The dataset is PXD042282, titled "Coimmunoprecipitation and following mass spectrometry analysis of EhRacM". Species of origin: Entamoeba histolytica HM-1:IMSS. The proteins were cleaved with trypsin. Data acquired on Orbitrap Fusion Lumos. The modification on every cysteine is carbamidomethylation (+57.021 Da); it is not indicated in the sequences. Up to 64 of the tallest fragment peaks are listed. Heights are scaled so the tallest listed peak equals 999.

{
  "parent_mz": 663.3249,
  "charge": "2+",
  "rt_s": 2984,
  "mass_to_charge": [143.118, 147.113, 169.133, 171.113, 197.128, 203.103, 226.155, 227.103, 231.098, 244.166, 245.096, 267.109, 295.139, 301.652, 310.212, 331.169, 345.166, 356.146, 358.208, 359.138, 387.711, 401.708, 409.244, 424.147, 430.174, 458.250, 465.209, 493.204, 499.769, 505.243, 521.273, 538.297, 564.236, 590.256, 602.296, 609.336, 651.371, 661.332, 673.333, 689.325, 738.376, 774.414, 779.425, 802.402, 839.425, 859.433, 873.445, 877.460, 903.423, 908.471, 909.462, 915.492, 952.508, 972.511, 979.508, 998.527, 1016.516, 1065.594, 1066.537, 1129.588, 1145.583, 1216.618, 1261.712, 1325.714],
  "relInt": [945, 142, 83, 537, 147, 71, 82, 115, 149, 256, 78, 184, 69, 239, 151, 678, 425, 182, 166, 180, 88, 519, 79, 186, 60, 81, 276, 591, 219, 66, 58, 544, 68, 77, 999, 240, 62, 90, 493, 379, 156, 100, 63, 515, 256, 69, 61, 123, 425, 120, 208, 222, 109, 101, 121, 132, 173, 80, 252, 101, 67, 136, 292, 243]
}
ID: AGMSAEQIEYVK
Est. probability: 0.90
Mass error: +1.5 ppm | Share of listed intensity explained: 6% | Bond coverage: 7 of 11 | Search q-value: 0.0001 | Protein match: Calponin homology domain protein, putative (EHI_199000, C4LWU6) | Residues: 589-600 | Measured neutral mass: 1324.635 Da | Order taken from the database: A1-M3, I8-E9, Y10-V11
Peak identities:
  147.113 y1
  409.244 y3
  651.371 y5
  779.425 y6
  908.471 y7
  979.508 y8
  1066.537 y9